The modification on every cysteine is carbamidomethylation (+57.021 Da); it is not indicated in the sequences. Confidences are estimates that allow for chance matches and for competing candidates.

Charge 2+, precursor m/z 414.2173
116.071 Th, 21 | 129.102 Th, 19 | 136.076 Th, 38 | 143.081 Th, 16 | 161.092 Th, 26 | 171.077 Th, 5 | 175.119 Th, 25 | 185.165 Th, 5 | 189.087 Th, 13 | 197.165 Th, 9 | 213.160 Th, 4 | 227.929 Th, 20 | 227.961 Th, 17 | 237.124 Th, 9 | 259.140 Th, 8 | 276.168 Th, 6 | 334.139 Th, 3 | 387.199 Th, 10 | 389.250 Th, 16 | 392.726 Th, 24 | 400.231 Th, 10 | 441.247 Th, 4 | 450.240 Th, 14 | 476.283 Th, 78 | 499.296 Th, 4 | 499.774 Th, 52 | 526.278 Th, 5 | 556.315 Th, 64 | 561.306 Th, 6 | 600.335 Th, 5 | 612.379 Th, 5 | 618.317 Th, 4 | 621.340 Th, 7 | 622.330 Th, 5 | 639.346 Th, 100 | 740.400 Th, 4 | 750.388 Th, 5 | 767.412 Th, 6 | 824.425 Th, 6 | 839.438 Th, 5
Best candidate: STYSLTR
Reliability: secure, 99%
Formula: C35H58N10O13
Share of listed intensity explained: 48%
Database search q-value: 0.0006
Ion assignments:
y1 175.119
y2 276.168
y3 389.250
y4 476.283
y5 639.346
y6 740.400
b2 189.087
y2-NH3 259.140
y5-H2O 621.340
b2-H2O 171.077
b3-H2O 334.139
a2 161.092
immonium Y 136.076

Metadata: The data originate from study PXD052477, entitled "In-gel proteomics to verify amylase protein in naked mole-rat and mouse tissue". The study's record names Mus musculus and Heterocephalus glaber. The study asks how naked mole-rat hearts handle glycogen under anoxia and whether amylase protein is present in naked mole-rat and mouse organs. Heart, liver and brain homogenates from both species were separated by SDS-PAGE, and bands in the expected amylase size ranges were excised and analysed by proteomics to verify amylase. The proteins were cleaved with trypsin. MS/MS on Orbitrap Exploris 480, fragmentation by HCD.